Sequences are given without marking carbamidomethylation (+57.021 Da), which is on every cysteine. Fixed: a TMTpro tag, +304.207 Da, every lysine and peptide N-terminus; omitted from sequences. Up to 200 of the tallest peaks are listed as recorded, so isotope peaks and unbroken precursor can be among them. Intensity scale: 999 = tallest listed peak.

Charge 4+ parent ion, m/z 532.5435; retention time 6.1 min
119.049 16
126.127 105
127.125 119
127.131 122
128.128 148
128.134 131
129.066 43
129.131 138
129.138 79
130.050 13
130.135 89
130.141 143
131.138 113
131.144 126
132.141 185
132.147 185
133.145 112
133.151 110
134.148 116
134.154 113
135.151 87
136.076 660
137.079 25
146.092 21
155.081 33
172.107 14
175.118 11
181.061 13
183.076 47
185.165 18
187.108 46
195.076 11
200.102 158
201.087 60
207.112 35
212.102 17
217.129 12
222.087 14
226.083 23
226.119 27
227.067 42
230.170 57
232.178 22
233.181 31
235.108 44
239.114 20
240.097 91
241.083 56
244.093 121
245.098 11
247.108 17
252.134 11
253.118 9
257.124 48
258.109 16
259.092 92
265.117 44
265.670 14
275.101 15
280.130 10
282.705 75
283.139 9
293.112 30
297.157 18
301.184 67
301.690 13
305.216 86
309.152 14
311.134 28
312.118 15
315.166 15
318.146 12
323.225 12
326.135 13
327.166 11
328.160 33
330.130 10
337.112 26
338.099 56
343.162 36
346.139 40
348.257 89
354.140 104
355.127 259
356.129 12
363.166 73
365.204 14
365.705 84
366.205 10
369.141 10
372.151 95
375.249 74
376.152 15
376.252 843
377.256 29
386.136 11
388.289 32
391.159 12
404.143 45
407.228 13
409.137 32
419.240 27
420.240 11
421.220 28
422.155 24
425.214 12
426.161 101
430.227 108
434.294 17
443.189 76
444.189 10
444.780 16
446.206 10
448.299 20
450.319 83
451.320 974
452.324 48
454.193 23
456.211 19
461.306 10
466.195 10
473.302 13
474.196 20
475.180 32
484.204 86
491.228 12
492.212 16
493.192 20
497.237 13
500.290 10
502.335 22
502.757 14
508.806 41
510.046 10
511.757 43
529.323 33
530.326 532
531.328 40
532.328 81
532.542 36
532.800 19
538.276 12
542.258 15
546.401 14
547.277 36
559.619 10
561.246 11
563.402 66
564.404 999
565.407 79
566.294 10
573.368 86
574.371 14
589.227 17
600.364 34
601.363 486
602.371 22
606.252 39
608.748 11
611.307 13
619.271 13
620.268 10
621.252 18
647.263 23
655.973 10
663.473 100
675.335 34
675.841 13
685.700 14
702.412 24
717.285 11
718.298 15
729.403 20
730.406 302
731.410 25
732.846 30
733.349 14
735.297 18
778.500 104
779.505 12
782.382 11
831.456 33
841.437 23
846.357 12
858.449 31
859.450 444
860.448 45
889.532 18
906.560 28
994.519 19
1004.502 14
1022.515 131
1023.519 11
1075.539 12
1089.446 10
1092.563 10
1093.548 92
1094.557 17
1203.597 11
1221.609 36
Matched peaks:
* 451.32 = y1
* 564.40 = y2
* 282.71 = y2²⁺
* 663.47 = y3
* 778.50 = y4
* 906.56 = y5
* 376.25 = b1
* 473.30 = b2
* 530.33 = b3
* 601.36 = b4
* 730.41 = b5
* 859.45 = b6
* 1022.52 = b7
* 1093.55 = b8
* 1221.61 = b9
* 434.29 = y1-NH3
* 889.53 = y5-NH3
* 444.78 = y5-H2O²⁺
* 508.81 = y6-H2O²⁺
* 841.44 = b6-H2O
* 1004.50 = b7-H2O
* 1075.54 = b8-H2O
* 1203.60 = b9-H2O
* 348.26 = a1
* 502.34 = a3
* 573.37 = a4
* 702.41 = a5
* 831.46 = a6
* 994.52 = a7
* 532.54 = prec⁴⁺
* 129.07 = int. GA
* 155.08 = int. PG
* 172.11 = int. AQ-CO
* 183.08 = int. AE-H2O
* 200.10 = int. AQ
* 201.09 = int. AE
* 207.11 = int. YA-CO
* 226.12 = int. PGA
* 235.11 = int. YA
* 240.10 = int. GAE-H2O
* 241.08 = int. EE-H2O
* 244.09 = int. QD
* 257.12 = int. QQ
* 258.11 = int. GAE
* 259.09 = int. EE
* 265.12 = int. EY-CO
* 275.10 = int. EY-H2O
* 293.11 = int. EY
* 312.12 = int. AEE-H2O
* 328.16 = int. AQQ
* 330.13 = int. AEE
* 343.16 = int. QDV
* 363.17 = int. YAQ
* 372.15 = int. QQD
* 404.14 = int. EEY-H2O
* 422.16 = int. EEY
* 443.19 = int. AQQD
* 484.20 = int. PGAEE
* 491.23 = int. YAQQ
* 492.21 = int. EYAQ
* 493.19 = int. AEEY
* 647.26 = int. PGAEEY
* 136.08 = Imm-Y
* 305.22 = tag ion
* 126.13 = reporter
* 127.13 = reporter
* 127.13 = reporter
* 128.13 = reporter
* 128.13 = reporter
* 129.13 = reporter
* 129.14 = reporter
* 130.14 = reporter
* 130.14 = reporter
* 131.14 = reporter
* 131.14 = reporter
* 132.14 = reporter
* 132.15 = reporter
* 133.15 = reporter
* 133.15 = reporter
* 134.15 = reporter
* 134.15 = reporter
* 135.15 = reporter
* 137.08 = Imm-Y M+1
* 245.10 = int. QD M+1
* 377.26 = b1 M+1
* 444.19 = int. AQQD M+1
* 452.32 = y1 M+1
* 531.33 = b3 M+1
* 565.41 = y2 M+1
* 574.37 = a4 M+1
* 602.37 = b4 M+1
* 731.41 = b5 M+1
* 779.51 = y4 M+1
* 860.45 = b6 M+1
* 1023.52 = b7 M+1
* 1094.56 = b8 M+1
Peptide matches:
- APGAEEYAQQDVLK (confidence 99%)
Modified residues: only the fixed ones | Monoisotopic mass: 2126.1505 Da | Mass error: -2.6 ppm | Explained intensity: 79% | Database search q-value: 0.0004 | Protein: 2',3'-cyclic-nucleotide 3'-phosphodiesterase (CNP, P09543) | Position in protein: 262-275 | Species: Homo sapiens | Neutral mass: 2126.145 Da

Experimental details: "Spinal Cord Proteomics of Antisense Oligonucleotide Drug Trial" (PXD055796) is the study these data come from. The sample was obtained from Homo sapiens. The sample: run type: fraction series; material: spinal cord tissue; extract: high-pH reversed-phase peptide fraction; fraction: 58. Peptides were generated by digestion with trypsin. How were the spectra acquired? On Orbitrap Astral, using HCD.